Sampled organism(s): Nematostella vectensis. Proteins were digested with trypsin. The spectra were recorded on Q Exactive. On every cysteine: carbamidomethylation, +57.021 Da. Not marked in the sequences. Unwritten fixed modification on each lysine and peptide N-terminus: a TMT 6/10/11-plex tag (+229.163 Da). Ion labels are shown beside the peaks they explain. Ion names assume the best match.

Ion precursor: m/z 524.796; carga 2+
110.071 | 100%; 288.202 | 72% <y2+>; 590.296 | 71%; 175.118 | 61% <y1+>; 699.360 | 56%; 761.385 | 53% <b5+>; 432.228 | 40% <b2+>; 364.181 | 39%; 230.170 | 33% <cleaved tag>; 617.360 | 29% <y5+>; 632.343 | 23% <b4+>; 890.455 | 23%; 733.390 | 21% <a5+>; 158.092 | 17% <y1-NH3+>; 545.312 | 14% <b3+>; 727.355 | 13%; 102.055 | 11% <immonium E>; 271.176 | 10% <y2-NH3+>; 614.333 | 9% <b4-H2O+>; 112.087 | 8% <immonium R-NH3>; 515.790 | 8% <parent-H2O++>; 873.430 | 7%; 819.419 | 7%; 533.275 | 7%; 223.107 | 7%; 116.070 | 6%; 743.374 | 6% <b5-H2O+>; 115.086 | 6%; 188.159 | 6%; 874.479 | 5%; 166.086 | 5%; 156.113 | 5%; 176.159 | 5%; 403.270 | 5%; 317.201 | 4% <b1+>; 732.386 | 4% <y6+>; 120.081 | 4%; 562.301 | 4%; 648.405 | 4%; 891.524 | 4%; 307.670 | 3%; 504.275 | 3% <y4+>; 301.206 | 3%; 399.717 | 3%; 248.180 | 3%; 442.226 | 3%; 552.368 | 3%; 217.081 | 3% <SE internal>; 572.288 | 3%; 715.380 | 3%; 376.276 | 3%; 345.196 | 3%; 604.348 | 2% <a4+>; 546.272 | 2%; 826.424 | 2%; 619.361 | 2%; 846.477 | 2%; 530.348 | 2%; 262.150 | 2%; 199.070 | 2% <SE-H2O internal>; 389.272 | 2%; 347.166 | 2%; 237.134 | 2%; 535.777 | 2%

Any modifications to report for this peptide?
None to report.

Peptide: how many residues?
7 residues long.

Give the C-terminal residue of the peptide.
The residue is arginine (R).

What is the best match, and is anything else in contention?
SDISELR
Certainty: probable, 95%

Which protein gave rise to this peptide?
AAA+ ATPase domain-containing protein (NEMVEDRAFT_v1g175144, A7SWW2), residues 2549 to 2555; the same sequence is also encoded elsewhere (other genes: 2).

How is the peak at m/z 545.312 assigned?
The ion b3+ gives the peak at m/z 545.312; it corresponds to the first 3 residues (SDI), charge 1+.

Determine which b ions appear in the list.
b1, b2, b3, b4 and b5.